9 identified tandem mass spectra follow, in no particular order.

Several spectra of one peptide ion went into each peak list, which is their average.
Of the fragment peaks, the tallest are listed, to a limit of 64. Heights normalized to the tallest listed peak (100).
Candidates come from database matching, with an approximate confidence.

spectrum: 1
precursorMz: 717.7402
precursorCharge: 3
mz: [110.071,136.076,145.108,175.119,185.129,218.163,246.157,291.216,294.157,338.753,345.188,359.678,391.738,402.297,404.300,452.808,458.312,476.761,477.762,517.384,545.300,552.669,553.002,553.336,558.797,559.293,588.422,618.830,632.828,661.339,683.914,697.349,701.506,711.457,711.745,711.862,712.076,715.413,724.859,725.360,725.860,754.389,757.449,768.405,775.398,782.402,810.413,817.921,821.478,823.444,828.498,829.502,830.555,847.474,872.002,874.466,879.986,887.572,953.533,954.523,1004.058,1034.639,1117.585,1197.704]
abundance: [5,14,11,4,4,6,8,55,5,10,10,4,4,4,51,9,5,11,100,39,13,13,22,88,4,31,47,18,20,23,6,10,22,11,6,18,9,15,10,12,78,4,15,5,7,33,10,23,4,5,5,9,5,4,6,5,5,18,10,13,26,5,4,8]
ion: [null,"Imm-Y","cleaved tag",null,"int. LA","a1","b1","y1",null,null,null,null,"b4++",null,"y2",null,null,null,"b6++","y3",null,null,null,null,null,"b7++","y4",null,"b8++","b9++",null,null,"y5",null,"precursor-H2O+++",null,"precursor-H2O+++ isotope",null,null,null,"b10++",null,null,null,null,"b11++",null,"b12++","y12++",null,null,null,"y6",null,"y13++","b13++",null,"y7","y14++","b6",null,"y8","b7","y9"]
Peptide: [iTRAQ4plex]-TYTK[iTRAQ4plex]GDYFGELALLK[iTRAQ4plex]
Assignment confidence: almost certain, 99%
Close rivals: nothing close
Formula: C93[13C]9H159N20[15N]3O27

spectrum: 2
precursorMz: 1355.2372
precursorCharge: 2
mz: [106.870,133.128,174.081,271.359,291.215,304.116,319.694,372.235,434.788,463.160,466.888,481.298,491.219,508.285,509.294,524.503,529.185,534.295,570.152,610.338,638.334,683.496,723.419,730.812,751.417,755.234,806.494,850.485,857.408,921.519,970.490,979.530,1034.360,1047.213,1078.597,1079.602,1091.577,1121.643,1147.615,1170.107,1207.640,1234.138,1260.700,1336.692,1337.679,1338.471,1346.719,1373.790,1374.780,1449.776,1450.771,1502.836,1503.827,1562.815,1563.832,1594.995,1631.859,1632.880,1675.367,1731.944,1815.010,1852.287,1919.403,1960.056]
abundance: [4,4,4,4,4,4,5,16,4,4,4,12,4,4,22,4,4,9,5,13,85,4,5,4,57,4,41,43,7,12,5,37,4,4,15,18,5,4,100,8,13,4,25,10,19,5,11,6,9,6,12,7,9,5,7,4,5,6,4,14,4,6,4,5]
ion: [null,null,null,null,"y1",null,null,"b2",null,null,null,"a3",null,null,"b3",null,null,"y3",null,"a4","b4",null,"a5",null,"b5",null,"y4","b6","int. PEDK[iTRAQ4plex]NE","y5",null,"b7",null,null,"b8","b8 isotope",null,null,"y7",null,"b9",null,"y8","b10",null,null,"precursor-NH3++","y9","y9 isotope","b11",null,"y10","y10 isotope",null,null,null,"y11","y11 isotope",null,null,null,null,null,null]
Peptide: [iTRAQ4plex]-VQHEIVEVEEILPEDK[iTRAQ4plex]NEK[iTRAQ4plex]
Assignment confidence: almost certain, 99%
Close rivals: nothing close
Formula: C111[13C]9H197N28[15N]3O39

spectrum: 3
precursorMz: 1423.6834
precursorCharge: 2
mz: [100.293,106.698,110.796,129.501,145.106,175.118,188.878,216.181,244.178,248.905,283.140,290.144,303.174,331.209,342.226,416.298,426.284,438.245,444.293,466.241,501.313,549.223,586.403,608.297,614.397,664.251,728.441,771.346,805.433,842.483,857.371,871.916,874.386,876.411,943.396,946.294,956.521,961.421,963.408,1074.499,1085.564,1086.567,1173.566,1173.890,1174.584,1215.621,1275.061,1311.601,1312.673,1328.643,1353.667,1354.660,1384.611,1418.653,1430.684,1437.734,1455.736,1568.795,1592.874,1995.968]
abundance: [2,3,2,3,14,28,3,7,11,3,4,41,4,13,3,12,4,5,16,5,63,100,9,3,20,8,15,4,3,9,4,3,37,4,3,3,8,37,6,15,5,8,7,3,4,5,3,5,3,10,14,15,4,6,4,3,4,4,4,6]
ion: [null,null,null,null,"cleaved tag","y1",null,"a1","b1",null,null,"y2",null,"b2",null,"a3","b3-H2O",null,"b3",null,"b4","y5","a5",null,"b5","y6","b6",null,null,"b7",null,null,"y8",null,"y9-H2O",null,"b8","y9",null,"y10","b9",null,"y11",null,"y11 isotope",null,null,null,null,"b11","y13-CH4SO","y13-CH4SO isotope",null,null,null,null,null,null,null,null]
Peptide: [iTRAQ4plex]-VSLGINNNEENTPM[Oxidation]VISPLDGSDDR
Assignment confidence: almost certain, 99%
Close rivals: nothing close
Formula: C114[13C]3H192N33[15N]O46S

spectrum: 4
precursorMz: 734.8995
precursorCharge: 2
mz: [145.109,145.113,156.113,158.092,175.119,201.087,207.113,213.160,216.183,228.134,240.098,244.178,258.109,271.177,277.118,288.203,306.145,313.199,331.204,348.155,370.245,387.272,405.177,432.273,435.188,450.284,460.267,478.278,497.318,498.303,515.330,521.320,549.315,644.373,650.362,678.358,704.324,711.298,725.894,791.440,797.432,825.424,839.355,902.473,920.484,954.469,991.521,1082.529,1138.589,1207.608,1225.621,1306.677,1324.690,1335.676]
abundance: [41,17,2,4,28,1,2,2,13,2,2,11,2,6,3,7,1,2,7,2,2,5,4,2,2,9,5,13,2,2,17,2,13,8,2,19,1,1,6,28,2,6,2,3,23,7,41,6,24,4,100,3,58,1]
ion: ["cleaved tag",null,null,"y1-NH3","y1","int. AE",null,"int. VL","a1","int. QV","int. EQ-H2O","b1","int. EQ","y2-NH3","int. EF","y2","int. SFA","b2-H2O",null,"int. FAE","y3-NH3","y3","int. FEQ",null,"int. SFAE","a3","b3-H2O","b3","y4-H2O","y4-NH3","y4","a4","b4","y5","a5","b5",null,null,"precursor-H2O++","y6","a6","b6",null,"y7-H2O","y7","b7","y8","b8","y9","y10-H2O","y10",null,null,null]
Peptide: [iTRAQ4plex]-VSFAEFEQVLR
Assignment confidence: almost certain, 99%
Close rivals: nothing close
Formula: C65[13C]3H105N16[15N]O19

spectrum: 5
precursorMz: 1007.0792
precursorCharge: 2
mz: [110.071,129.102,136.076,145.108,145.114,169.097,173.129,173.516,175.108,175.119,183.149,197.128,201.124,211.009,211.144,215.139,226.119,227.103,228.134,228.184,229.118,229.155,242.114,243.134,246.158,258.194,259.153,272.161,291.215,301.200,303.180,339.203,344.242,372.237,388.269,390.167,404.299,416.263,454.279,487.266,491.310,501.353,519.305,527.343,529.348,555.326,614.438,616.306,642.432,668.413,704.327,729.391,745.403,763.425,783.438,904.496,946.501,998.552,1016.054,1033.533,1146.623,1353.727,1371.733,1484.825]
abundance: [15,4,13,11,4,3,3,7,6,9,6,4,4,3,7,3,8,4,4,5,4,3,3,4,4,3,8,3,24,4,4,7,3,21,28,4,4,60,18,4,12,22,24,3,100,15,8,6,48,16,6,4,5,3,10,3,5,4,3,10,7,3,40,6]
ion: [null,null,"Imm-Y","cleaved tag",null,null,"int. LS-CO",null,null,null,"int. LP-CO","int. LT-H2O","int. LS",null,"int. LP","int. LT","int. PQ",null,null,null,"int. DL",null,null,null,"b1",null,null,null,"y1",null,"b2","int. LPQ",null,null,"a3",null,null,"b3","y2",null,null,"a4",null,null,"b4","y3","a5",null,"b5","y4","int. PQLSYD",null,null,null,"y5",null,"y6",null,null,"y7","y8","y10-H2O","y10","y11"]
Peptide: [iTRAQ4plex]-TGLLLPQLSYDLTYK[iTRAQ4plex]
Assignment confidence: almost certain, 99%
Close rivals: nothing close
Formula: C89[13C]6H153N19[15N]2O26

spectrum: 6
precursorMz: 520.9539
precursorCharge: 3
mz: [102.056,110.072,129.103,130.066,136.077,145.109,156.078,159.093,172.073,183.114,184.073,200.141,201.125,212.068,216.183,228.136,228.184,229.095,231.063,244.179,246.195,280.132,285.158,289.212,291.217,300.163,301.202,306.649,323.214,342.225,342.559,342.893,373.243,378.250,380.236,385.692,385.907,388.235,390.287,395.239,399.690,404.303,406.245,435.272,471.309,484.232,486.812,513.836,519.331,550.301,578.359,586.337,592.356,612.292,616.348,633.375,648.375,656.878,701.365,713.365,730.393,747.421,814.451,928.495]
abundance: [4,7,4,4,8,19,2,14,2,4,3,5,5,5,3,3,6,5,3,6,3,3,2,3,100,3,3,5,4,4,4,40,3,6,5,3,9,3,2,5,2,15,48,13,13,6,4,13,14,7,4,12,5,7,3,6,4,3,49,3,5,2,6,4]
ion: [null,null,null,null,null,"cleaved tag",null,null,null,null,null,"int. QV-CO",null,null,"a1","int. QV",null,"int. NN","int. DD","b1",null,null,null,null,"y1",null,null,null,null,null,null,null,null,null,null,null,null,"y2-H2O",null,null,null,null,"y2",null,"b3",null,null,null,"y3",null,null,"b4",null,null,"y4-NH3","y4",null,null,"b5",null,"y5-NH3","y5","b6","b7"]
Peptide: [iTRAQ4plex]-VQVDDINNIDK[iTRAQ4plex]
Assignment confidence: almost certain, 99%
Close rivals: nothing close
Formula: C61[13C]6H113N17[15N]2O23

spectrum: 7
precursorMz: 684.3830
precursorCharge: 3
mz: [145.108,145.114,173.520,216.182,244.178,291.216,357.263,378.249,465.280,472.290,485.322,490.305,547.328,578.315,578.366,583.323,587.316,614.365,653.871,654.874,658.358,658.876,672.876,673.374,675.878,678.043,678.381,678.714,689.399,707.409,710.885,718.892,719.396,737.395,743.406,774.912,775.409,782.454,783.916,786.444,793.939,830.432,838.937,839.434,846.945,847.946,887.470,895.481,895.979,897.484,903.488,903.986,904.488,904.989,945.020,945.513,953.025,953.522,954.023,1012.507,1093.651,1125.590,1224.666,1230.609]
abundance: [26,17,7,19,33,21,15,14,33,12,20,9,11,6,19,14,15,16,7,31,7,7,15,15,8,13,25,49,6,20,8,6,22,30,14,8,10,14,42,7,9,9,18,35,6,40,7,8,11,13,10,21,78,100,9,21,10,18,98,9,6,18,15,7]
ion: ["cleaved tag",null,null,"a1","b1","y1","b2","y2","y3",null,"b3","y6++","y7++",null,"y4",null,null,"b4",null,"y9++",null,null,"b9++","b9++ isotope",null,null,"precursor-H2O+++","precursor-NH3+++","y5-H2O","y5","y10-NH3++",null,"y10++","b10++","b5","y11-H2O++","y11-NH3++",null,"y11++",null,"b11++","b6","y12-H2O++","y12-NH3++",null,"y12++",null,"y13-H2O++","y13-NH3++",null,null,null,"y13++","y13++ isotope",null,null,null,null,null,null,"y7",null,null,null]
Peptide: [iTRAQ4plex]-VLQEESQNK[iTRAQ4plex]EISSK[iTRAQ4plex]
Assignment confidence: almost certain, 99%
Close rivals: nothing close
Formula: C79[13C]9H151N22[15N]3O30

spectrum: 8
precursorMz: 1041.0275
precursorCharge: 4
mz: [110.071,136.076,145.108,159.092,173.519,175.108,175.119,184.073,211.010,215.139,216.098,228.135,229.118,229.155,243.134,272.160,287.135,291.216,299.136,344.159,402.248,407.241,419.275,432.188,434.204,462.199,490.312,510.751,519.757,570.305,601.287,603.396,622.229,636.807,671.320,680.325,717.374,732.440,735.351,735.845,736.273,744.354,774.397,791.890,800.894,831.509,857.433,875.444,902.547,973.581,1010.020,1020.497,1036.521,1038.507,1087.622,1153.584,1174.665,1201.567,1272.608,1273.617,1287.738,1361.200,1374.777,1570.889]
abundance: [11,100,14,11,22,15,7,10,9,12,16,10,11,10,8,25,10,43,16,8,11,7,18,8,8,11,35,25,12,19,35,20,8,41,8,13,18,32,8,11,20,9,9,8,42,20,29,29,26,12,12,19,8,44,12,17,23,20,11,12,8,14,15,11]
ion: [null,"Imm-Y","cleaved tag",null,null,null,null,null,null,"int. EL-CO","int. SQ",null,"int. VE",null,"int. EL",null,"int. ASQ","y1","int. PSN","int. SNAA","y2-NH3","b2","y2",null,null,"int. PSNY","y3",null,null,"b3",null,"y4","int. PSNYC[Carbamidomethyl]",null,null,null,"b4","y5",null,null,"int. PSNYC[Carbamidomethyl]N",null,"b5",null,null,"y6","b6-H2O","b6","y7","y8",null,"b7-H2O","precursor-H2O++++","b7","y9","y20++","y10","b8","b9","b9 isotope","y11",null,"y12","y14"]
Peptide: [iTRAQ4plex]-VYYFGTYYASQLIAAPSNYC[Carbamidomethyl]NPVSLSNAAVELAQK[iTRAQ4plex]
Assignment confidence: almost certain, 99%
Close rivals: nothing close
Formula: C185[13C]6H286N44[15N]2O56S
Taxon: Plasmodium falciparum

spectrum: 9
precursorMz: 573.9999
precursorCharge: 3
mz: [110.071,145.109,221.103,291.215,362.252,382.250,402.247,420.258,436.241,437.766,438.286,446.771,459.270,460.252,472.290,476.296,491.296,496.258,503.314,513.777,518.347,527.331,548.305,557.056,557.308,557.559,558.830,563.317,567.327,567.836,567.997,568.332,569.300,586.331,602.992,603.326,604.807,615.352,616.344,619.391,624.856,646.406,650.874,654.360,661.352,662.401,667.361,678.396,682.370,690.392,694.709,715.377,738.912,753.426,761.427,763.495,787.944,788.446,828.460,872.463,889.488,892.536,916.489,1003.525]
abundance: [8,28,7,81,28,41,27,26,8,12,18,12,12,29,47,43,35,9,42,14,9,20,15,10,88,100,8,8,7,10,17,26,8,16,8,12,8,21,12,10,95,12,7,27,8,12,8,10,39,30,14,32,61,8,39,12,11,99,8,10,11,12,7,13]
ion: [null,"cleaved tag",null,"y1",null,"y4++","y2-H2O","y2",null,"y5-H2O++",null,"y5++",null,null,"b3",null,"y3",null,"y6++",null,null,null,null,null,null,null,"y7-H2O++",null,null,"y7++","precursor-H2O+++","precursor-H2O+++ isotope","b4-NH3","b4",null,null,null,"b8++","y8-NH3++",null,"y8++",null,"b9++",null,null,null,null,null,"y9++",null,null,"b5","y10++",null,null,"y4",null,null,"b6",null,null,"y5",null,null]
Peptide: [iTRAQ4plex]-VIDNEIEK[iTRAQ4plex]AEK[iTRAQ4plex]
Assignment confidence: almost certain, 99%
Close rivals: nothing close
Formula: C67[13C]9H130N17[15N]3O24

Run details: The analysed material came from Plasmodium falciparum. Ions fragmented via HCD.